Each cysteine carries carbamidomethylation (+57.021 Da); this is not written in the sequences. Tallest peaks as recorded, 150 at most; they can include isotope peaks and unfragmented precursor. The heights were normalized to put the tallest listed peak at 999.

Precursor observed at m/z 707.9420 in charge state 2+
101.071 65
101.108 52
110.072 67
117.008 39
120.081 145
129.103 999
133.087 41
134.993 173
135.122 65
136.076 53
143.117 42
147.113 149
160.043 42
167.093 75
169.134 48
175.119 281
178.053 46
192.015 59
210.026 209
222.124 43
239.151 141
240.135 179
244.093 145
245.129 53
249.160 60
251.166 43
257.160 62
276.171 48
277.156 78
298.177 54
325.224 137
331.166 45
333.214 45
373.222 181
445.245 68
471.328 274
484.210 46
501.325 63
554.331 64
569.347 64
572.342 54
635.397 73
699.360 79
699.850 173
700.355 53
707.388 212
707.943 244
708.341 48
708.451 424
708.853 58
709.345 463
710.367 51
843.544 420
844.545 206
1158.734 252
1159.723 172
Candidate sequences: {"KQTTLPFKPVKK": "90%"}
Modifications: none
Chemical formula: C67H115N17O16
Mass error: -0.9 ppm
Bonds covered: 4 of 11
Protein: DNA topoisomerase 2-alpha (Top2a, Q01320)
Position in protein: 1272-1283
Order not shown by the fragments: K1-Q2, T3-L5, P6-K8, P9-K11
Assigned peaks: 147.113 -> y1+ +K; 471.328 -> y4+ +PVK; 843.544 -> y7+ +PFK; 1158.734 -> y10+ +TTL; 257.160 -> b2+ +KQ; 572.342 -> b5+ +TTL; 129.103 -> y1-H2O+; 239.151 -> b2-H2O+; 240.135 -> b2-NH3+; 554.331 -> b5-H2O+; 101.108 -> a1+; 707.943 -> prec++; 325.224 -> KPV internal; 373.222 -> PFK internal; 569.347 -> PFKPV internal; 101.071 -> Imm-Q; 120.081 -> Imm-F; 844.545 -> y7+ M+1

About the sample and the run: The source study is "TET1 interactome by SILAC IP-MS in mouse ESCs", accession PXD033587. The biological material was derived from Mus musculus. The study asks whether TET1 has catalytic activity-independent functions at bivalent genes in mouse embryonic stem cells by mapping its protein interactome. FLAG-tagged TET1 immunoprecipitates were compared with empty-vector immunoprecipitates by SILAC, in two label-swapped biological replicates. Experimental condition: material: embryonic stem cells; silac mix: Tet1 FLAG IP (light) vs empty vector IP (heavy). Digestion was done with trypsin. Run on LTQ Orbitrap Velos, fragmented with HCD.